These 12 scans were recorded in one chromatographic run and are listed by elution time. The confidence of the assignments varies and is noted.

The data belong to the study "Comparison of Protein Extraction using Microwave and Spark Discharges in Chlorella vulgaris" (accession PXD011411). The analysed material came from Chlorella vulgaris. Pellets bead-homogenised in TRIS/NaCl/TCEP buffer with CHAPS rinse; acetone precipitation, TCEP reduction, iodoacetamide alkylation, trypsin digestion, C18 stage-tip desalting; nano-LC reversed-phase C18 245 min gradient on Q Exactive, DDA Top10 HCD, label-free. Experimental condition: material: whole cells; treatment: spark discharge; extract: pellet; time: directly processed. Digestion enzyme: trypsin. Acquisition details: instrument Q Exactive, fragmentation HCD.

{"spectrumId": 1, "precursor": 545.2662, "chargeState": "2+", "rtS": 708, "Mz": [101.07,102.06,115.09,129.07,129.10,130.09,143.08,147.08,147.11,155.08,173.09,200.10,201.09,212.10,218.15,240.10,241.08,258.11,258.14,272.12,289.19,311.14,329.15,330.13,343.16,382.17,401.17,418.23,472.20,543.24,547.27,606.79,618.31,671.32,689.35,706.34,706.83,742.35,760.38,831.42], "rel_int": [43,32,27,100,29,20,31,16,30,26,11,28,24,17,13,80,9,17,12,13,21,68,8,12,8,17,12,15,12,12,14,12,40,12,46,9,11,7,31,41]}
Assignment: EQAAAAEEAAK at M+1
Assignment confidence: 0.99
Bonds covered: 9 of 10 | Protein match: Uncharacterized protein (D9Q98_008305, A0A9D4TGG3) | Taxon: Chlorella vulgaris
Annotated peaks: [(101.07, "imm. Q"), (102.06, "a1"), (115.09, "internal AA-CO"), (129.10, "y1-H2O"), (130.09, "y1-NH3"), (143.08, "internal AA"), (147.11, "y1"), (173.09, "internal AE-CO"), (200.10, "internal QA"), (201.09, "internal AE"), (218.15, "y2"), (240.10, "b2-H2O"), (241.08, "b2-NH3"), (258.11, "b2"), (272.12, "internal AAE"), (289.19, "y3"), (311.14, "b3-H2O"), (329.15, "b3"), (330.13, "internal AEE"), (343.16, "internal AAAE"), (382.17, "b4-H2O"), (401.17, "internal AAEE"), (418.23, "y4"), (547.27, "y5"), (618.31, "y6"), (689.35, "y7"), (760.38, "y8"), (831.42, "y9")]

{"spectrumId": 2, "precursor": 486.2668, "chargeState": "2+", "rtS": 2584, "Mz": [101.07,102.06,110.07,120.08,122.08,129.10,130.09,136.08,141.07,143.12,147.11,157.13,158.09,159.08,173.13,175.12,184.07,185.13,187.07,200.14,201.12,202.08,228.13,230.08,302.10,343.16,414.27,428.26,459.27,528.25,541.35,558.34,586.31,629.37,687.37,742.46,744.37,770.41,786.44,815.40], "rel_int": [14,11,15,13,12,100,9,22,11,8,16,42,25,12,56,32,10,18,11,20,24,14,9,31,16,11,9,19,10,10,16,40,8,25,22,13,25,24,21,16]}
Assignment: [Carbamidomethyl]-GDLAVQVGR
Assignment confidence: 0.60
Not ruled out: GD[Carbamidomethyl]LAVQVGR (prob. 0.10)
The site of the modification is ambiguous.
Annotated peaks, taking the likeliest candidate: [(101.07, "imm. Q"), (158.09, "y1-NH3"), (175.12, "y1"), (202.08, "a2"), (230.08, "b2"), (343.16, "b3"), (459.27, "y4"), (558.34, "y5"), (629.37, "y6"), (742.46, "y7")]

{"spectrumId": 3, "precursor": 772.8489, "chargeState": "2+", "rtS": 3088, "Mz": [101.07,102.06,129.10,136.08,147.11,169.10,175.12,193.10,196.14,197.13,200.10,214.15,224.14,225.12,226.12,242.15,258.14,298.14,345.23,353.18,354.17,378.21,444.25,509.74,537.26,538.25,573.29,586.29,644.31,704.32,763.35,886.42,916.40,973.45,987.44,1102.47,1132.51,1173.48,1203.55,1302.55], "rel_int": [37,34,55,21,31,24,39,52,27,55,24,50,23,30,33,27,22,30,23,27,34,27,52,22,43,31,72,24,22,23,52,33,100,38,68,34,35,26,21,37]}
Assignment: QLEADAPDDEDVAR at M+1
Assignment confidence: 0.99
Bonds covered: 8 of 13 | Protein match: Uncharacterized protein (D9Q98_010145, A0A9D4YWB5) | Taxon: Chlorella vulgaris
Annotated peaks: [(101.07, "a1"), (102.06, "imm. E"), (169.10, "internal AP"), (175.12, "y1"), (214.15, "a2"), (224.14, "b2-H2O"), (225.12, "b2-NH3"), (242.15, "b2"), (345.23, "y3"), (353.18, "b3-H2O"), (354.17, "b3-NH3"), (704.32, "y6"), (763.35, "prec-H2O 2+"), (916.40, "y8"), (987.44, "y9"), (1102.47, "y10"), (1173.48, "y11"), (1302.55, "y12")]

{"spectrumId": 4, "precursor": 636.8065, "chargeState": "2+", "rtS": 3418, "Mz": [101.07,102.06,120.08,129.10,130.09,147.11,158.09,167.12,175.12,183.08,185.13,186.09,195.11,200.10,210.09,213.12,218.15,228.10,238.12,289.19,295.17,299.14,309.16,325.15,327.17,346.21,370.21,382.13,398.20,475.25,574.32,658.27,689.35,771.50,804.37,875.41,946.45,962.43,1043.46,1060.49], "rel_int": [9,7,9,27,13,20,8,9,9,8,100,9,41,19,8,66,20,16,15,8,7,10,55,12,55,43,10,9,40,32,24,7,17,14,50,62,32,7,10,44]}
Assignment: [Delta:H(2)C(2)]-VSNAADDVEGAAK
Assignment confidence: 0.90
Bonds covered: 11 of 12
Annotated peaks: [(102.06, "imm. E"), (129.10, "y1-H2O"), (130.09, "y1-NH3"), (147.11, "y1"), (158.09, "internal NA-CO"), (185.13, "a2"), (186.09, "internal NA"), (195.11, "b2-H2O"), (200.10, "internal GAA"), (213.12, "b2"), (218.15, "y2"), (289.19, "y3"), (309.16, "b3-H2O"), (327.17, "b3"), (346.21, "y4"), (370.21, "a4"), (398.20, "b4"), (475.25, "y5"), (574.32, "y6"), (689.35, "y7"), (804.37, "y8"), (875.41, "y9"), (946.45, "y10"), (1043.46, "y11-NH3"), (1060.49, "y11")]

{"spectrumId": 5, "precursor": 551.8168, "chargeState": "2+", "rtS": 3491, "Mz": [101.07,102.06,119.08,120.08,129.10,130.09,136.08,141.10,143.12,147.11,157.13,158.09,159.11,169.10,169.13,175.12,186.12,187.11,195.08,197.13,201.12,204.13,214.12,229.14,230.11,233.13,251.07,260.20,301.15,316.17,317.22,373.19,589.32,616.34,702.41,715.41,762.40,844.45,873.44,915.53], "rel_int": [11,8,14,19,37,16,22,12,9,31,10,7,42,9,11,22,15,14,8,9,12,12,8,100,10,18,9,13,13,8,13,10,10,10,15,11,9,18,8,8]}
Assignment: SVNVANTVLGK at M+1
Assignment confidence: 0.99
Bonds covered: 6 of 10 | Protein match: non-specific serine/threonine protein kinase (D9Q98_000813, A0A9D4TYR1) | Taxon: Chlorella vulgaris
Annotated peaks: [(129.10, "y1-H2O"), (130.09, "y1-NH3"), (147.11, "y1"), (159.11, "a2"), (169.10, "b2-H2O"), (186.12, "y2-H2O"), (187.11, "b2"), (204.13, "y2"), (301.15, "b3"), (317.22, "y3"), (702.41, "y7"), (915.53, "y9")]

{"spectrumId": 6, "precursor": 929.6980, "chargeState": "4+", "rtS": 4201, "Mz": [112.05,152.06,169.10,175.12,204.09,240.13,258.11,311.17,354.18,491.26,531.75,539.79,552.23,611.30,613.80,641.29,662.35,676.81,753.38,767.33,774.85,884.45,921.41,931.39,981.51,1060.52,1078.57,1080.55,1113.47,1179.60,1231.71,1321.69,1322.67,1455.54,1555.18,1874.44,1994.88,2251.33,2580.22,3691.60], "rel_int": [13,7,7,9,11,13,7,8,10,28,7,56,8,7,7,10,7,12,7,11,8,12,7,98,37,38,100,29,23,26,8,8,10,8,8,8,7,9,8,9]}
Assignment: TDDRPEPSTGGPAAASSGQPAAASAAAAATPPPVQQQER at M+2
Assignment confidence: 0.55
Not ruled out: TDDRPEPSTGGPAAASSGQ[Deamidated]PAAASAAAAATPPPVQQQER at M+1 (prob. 0.05)
Either deamidation, or the instrument picked a heavier isotope.
Annotated peaks, taking the likeliest candidate: [(169.10, "internal PA"), (175.12, "y1"), (240.13, "internal PAA"), (258.11, "internal QE"), (311.17, "internal PAAA"), (354.18, "internal GQPA"), (491.26, "y8 2+"), (539.79, "y9 2+"), (641.29, "b13 2+"), (676.81, "b14 2+"), (884.45, "y7"), (981.51, "y8"), (1078.57, "y9"), (1113.47, "b11"), (1179.60, "y10"), (1321.69, "y12")]

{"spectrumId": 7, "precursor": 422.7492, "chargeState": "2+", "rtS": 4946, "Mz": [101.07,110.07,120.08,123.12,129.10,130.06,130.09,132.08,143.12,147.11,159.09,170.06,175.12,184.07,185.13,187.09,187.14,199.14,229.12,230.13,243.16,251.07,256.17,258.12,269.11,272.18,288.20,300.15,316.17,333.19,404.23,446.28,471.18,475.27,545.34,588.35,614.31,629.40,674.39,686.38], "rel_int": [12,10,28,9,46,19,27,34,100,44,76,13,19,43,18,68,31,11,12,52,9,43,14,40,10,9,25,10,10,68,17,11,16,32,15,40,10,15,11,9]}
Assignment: [Carbamidomethyl]-LEVIASR
Assignment confidence: 0.90
Bonds covered: 5 of 6
Annotated peaks: [(143.12, "a1"), (175.12, "y1"), (300.15, "b2"), (316.17, "y3-NH3"), (333.19, "y3"), (446.28, "y4"), (545.34, "y5"), (674.39, "y6")]

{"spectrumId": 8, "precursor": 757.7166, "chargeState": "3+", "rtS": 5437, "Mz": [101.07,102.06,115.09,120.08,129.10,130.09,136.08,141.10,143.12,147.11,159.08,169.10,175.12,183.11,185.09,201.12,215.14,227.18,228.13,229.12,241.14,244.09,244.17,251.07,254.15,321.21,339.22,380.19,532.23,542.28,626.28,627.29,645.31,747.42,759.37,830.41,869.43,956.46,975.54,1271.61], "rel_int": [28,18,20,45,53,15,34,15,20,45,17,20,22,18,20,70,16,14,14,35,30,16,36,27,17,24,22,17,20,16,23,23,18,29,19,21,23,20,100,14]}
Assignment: LEQM[Oxidation]LQALSAAAASPDVQADPK at M+1
Assignment confidence: 0.90
Bonds covered: 6 of 21 | Protein match: Uncharacterized protein (D9Q98_003175, A0A9D4TS88) | Taxon: Chlorella vulgaris
Annotated peaks: [(101.07, "imm. Q"), (102.06, "imm. E"), (129.10, "y1-H2O"), (130.09, "y1-NH3"), (147.11, "y1"), (215.14, "a2"), (244.17, "y2"), (759.37, "b6"), (830.41, "b7"), (869.43, "y8"), (956.46, "y9")]

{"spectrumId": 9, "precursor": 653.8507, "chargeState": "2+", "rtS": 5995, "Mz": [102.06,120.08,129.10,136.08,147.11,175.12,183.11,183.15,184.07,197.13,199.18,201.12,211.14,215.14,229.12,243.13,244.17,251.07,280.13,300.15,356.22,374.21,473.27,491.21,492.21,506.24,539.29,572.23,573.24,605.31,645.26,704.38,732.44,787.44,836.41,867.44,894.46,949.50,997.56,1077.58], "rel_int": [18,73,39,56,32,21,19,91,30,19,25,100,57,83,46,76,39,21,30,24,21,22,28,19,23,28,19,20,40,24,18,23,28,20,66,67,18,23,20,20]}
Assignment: DIPLYVVTEEK at M+1
Assignment confidence: 0.99
Bonds covered: 6 of 10 | Protein match: Glucokinase (D9Q98_005259, A0A9D4TNY8) | Taxon: Chlorella vulgaris
Annotated peaks: [(102.06, "imm. E"), (129.10, "y1-H2O"), (136.08, "imm. Y"), (147.11, "y1"), (201.12, "a2"), (229.12, "b2"), (374.21, "internal PLY"), (473.27, "internal PLYV"), (506.24, "y4"), (539.29, "y9 2+"), (605.31, "y5"), (704.38, "y6"), (867.44, "y7"), (1077.58, "y9")]

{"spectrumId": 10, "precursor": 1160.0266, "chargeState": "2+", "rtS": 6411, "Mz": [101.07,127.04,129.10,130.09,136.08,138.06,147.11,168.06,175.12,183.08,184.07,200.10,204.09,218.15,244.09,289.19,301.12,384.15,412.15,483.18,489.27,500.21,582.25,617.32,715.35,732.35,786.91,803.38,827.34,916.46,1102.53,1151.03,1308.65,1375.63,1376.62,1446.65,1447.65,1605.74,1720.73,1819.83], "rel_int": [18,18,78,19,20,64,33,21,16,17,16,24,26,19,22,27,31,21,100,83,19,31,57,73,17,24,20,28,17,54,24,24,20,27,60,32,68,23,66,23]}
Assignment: QANDAVDSAASDAADLADGAAEAAK at M+1
Assignment confidence: 0.99
Bonds covered: 13 of 24 | Protein match: Plastid lipid-associated protein/fibrillin conserved domain-containing protein (D9Q98_000216, A0A9D4Z1C5) | Taxon: Chlorella vulgaris
Annotated peaks: [(101.07, "a1"), (129.10, "y1-H2O"), (130.09, "y1-NH3"), (147.11, "y1"), (183.08, "b2-NH3"), (200.10, "b2"), (218.15, "y2"), (244.09, "internal ADG"), (289.19, "y3"), (412.15, "b4-NH3"), (483.18, "b5-NH3"), (489.27, "y5"), (500.21, "b5"), (582.25, "b6-NH3"), (617.32, "y7"), (732.35, "y8"), (803.38, "y9"), (916.46, "y10"), (1102.53, "y12"), (1375.63, "y15"), (1446.65, "y16"), (1447.65, "y16 M+1")]

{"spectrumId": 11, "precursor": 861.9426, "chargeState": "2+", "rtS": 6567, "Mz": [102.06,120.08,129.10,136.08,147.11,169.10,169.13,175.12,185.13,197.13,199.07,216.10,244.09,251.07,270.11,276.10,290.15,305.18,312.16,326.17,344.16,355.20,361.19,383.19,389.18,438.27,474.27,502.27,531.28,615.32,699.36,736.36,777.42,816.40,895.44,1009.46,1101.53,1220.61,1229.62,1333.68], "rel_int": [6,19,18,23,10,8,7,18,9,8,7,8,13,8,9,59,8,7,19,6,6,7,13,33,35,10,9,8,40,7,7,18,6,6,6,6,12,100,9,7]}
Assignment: AGM[Oxidation]IIPVEITVYEDR at M+1
Assignment confidence: 0.85
Bonds covered: 6 of 14 | Protein match: Large ribosomal subunit protein uL11c (D9Q98_004793, A0A9D4TQL4) | Taxon: Chlorella vulgaris
Annotated peaks: [(102.06, "imm. E"), (136.08, "imm. Y"), (169.13, "internal PV-CO"), (175.12, "y1"), (197.13, "internal PV"), (276.10, "b3"), (290.15, "y2"), (326.17, "internal PVE"), (361.19, "a4"), (389.18, "b4"), (438.27, "b5-CH4SO"), (474.27, "a5"), (502.27, "b5"), (895.44, "y7"), (1220.61, "y10")]

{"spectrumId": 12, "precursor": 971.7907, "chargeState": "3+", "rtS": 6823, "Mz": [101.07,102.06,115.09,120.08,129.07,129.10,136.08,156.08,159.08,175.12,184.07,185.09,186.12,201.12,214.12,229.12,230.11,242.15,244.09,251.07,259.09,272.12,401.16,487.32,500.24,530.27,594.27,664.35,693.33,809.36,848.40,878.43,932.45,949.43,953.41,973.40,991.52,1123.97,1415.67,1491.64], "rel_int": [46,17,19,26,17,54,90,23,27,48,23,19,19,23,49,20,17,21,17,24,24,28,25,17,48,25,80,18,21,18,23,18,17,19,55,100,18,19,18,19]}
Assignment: AAEEVIFGDAEVTTGASSDLQQVSNM[Oxidation]AR at M+1
Assignment confidence: 0.90
Bonds covered: 8 of 27 | Protein match: AAA+ ATPase domain-containing protein (D9Q98_004595, A0A9D4TQC3) | Taxon: Chlorella vulgaris
Annotated peaks: [(101.07, "imm. Q"), (102.06, "imm. E"), (115.09, "a2"), (120.08, "imm. F"), (175.12, "y1"), (230.11, "internal TGA"), (244.09, "internal GDA"), (272.12, "b3"), (401.16, "b4"), (500.24, "b5"), (530.27, "y5-CH4SO"), (594.27, "y5"), (693.33, "y6"), (932.45, "b9"), (949.43, "y8"), (1415.67, "b14-H2O")]